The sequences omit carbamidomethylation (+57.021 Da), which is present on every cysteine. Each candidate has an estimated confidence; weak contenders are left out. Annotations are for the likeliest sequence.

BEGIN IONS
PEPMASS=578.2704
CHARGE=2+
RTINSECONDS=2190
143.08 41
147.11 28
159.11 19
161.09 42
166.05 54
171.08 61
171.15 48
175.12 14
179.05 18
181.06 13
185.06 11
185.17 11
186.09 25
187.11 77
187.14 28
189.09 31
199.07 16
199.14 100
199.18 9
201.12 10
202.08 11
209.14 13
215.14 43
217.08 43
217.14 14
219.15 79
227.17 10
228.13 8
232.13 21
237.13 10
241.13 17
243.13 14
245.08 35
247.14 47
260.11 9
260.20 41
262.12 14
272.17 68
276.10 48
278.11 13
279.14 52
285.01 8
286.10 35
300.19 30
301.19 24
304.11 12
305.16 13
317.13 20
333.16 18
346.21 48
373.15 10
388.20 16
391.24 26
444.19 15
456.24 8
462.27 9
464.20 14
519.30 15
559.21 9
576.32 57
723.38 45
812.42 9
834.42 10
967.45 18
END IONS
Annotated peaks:
147.11 → y1
161.09 → a2
171.08 → b2-H2O
186.09 → GGA internal
189.09 → b2
260.11 → GAM internal
260.20 → y2
262.12 → FGG internal
286.10 → b3-H2O
304.11 → b3
317.13 → GGAM internal
333.16 → FGGA internal
391.24 → y3
462.27 → y4
519.30 → y5
576.32 → y6
723.38 → y7
834.42 → y8-H2O
967.45 → y9
Putative peptide: STDEFGGAMLK
Certainty: very strong
PTMs: none; Mass error: -1.3 ppm; Share of listed intensity explained: 30%; Backbone bonds with an ion: 9 of 10; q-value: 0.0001; Precursor neutral mass: 1154.526 Da; Order taken from the database: S1-T2

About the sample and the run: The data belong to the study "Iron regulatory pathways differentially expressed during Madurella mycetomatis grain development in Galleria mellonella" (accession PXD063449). Species sampled: Madurella mycetomatis. Sample conditions: strain: MM55; material: mycelia; treatment: iron limitation; time: 7 days; medium: iron-deplete yeast nitrogen base with glucose and glutamine, pH 6.5; extract: SDS lysate, FASP tryptic digest. Digestion of the proteins employed trypsin. Acquisition: HCD on Q Exactive.